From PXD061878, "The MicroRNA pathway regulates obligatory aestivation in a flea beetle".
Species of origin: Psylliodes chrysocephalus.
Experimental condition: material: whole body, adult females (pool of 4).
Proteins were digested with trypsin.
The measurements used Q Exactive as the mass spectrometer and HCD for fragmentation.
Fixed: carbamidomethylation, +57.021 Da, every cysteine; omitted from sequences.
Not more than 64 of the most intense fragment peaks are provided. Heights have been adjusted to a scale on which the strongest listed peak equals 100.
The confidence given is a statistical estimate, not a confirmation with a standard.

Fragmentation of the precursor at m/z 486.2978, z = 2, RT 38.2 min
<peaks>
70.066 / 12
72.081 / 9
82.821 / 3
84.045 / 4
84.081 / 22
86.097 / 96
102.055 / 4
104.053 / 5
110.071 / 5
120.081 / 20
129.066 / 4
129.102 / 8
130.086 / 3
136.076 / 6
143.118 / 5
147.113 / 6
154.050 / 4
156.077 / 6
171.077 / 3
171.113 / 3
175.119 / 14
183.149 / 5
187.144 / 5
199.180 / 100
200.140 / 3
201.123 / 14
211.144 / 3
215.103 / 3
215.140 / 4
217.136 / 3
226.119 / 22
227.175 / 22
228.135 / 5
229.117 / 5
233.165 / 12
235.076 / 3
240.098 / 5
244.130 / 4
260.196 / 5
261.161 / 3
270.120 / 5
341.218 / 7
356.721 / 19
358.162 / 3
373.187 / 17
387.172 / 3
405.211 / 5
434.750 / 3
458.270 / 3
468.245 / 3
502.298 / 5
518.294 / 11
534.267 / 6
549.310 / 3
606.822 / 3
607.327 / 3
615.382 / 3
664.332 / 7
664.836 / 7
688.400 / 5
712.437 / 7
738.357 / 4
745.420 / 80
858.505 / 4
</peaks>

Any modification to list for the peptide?
No, none to report.

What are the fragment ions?
a2 199.180, immonium L/I 86.097, y7 745.420, b2 227.175, y1 175.119, y4 518.294, b4 341.218, y6 688.400, internal-IGG 228.135, internal-IG-CO 143.118, y3 405.211, internal-LT-CO 187.144, y8 858.505, immonium E 102.055, immonium E-H2O 84.045, internal-LT 215.140, internal-IG 171.113

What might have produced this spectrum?
LIGGILTER
Probability: 99%

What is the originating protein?
Prefoldin subunit 2 (PSYICH_LOCUS8585, A0A9P0D2M0), residues 65 to 73.

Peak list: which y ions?
y1, y3, y4, y6, y7 and y8.

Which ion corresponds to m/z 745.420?
It is y7 at m/z 745.420: the last 7 residues (GGILTER), charge 1+.

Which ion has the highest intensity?
Ion a2 is the peak at m/z 199.180: the first 2 residues (LI), charge 1+, minus CO.